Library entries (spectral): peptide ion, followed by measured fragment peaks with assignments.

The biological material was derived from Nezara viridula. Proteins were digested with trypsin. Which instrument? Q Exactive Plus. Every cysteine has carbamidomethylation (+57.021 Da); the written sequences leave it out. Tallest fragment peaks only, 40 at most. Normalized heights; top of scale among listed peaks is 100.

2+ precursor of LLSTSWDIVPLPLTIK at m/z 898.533
mass=199.180, height=12.3 (a2) | mass=227.175, height=15.2 (b2) | mass=314.206, height=10.8 (b3) | mass=484.268, height=7.5 | mass=571.381, height=40.0 (y5) | mass=712.277, height=8.5 | mass=781.518, height=100.0 (y7) | mass=880.583, height=41.2 (y8) |
mass=993.655, height=11.4 | mass=1108.691, height=48.3 (y10) | mass=1294.770, height=25.4 (y11) | mass=1295.787, height=33.1 | mass=1381.806, height=13.0 (y12)
Conf.: 0.99

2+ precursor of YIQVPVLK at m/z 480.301
mass=67.002, height=3.3 | mass=70.066, height=12.0 (imm P) | mass=72.081, height=15.2 (imm V) | mass=84.045, height=7.1 (imm Q-NH3) | mass=84.081, height=6.6 (imm K-NH3) | mass=86.097, height=81.9 (imm L/I) | mass=101.071, height=12.1 (imm Q) | mass=110.071, height=7.3 |
mass=115.087, height=7.5 | mass=120.081, height=8.3 | mass=129.102, height=11.6 (y1-H2O) | mass=130.086, height=6.2 (y1-NH3) | mass=136.076, height=100.0 (imm Y) | mass=143.081, height=4.4 | mass=147.113, height=13.5 (y1) | mass=169.133, height=4.8 (int(VP-CO)) |
mass=183.113, height=5.5 | mass=197.128, height=11.6 (int(VP)) | mass=200.139, height=4.7 (int(QV-CO)) | mass=201.123, height=5.7 | mass=203.121, height=4.7 | mass=221.128, height=10.9 | mass=228.134, height=5.6 (int(QV)) | mass=242.149, height=5.2 (int(IQ)) |
mass=249.159, height=95.9 (a2) | mass=260.197, height=19.3 (y2) | mass=277.154, height=10.2 (b2) | mass=279.170, height=9.3 | mass=296.196, height=8.6 (int(VPV)) | mass=310.211, height=7.8 (int(PVL)) | mass=405.212, height=5.8 (b3) | mass=407.227, height=5.9 |
mass=456.317, height=55.1 (y4) | mass=555.386, height=16.5 (y5) | mass=660.407, height=5.3 | mass=665.435, height=9.2 | mass=666.420, height=24.6 (y6-NH3) | mass=683.444, height=32.0 (y6) | mass=796.529, height=5.5 (y7) | mass=816.494, height=3.6
Conf.: 0.99

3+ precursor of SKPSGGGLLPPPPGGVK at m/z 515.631
mass=110.071, height=24.1 | mass=120.080, height=13.8 | mass=126.054, height=13.3 | mass=129.102, height=46.9 (y1-H2O) | mass=130.086, height=10.5 (y1-NH3) | mass=136.076, height=28.0 | mass=143.118, height=18.2 (int(GL-CO)) | mass=147.113, height=18.8 (y1) |
mass=171.112, height=15.9 (int(GL)) | mass=175.119, height=22.1 | mass=216.133, height=12.6 (b2) | mass=228.097, height=28.4 | mass=256.092, height=26.8 | mass=274.121, height=9.9 | mass=277.667, height=12.7 (y6(2+)) | mass=326.195, height=35.3 (y7(2+)) |
mass=328.689, height=13.8 | mass=351.181, height=11.4 | mass=374.720, height=100.0 (y8(2+)) | mass=441.244, height=11.0 | mass=457.276, height=11.7 (y5) | mass=461.267, height=18.2 | mass=469.239, height=20.6 (int(PSGGGL)) | mass=506.752, height=15.1 |
mass=512.247, height=13.6 | mass=532.632, height=9.0 | mass=550.783, height=13.1 | mass=553.308, height=16.1 | mass=554.330, height=73.6 (y6) | mass=564.980, height=11.6 | mass=571.283, height=10.6 (b7) | mass=582.322, height=15.7 |
mass=651.383, height=64.8 (y7) | mass=684.370, height=56.0 (b8) | mass=701.353, height=28.2 | mass=706.323, height=19.2 | mass=748.433, height=95.9 (y8) | mass=797.452, height=29.2 (b9) | mass=818.384, height=14.1 | mass=876.422, height=18.4
Conf.: 0.99

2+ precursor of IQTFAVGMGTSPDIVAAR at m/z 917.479
mass=131.118, height=3.7 | mass=175.119, height=4.3 (y1) | mass=225.123, height=3.8 (b2-NH3) | mass=230.113, height=4.1 (int(QT)) | mass=242.149, height=17.4 (b2) | mass=249.124, height=5.2 (int(TF)) | mass=272.172, height=3.4 | mass=317.193, height=6.6 (y3) |
mass=320.160, height=15.1 (int(TFA)) | mass=325.187, height=8.2 (b3-H2O) | mass=343.197, height=10.6 (b3) | mass=391.233, height=3.3 | mass=401.214, height=3.1 | mass=416.262, height=6.2 (y4) | mass=419.229, height=7.5 (int(TFAV)) | mass=430.202, height=3.4 |
mass=431.190, height=5.7 | mass=448.219, height=7.6 (int(QTFA)) | mass=472.256, height=4.1 (b4-H2O) | mass=529.274, height=3.2 | mass=529.345, height=11.2 (y5) | mass=530.263, height=3.7 | mass=543.292, height=5.0 (b5-H2O) | mass=547.289, height=4.7 |
mass=561.300, height=6.7 (b5) | mass=642.361, height=4.7 (b6-H2O) | mass=660.373, height=4.2 (b6) | mass=741.425, height=15.0 (y7) | mass=828.456, height=14.4 (y8) | mass=929.503, height=12.1 (y9) | mass=986.524, height=49.4 (y10) | mass=1117.564, height=16.0 (y11) |
mass=1133.594, height=3.3 | mass=1156.582, height=3.9 (y12-H2O) | mass=1174.587, height=100.0 (y12) | mass=1273.655, height=34.4 (y13) | mass=1293.632, height=4.2 | mass=1344.693, height=21.6 (y14) | mass=1491.760, height=8.9 (y15) | mass=1592.805, height=12.2 (y16)
Conf.: 0.99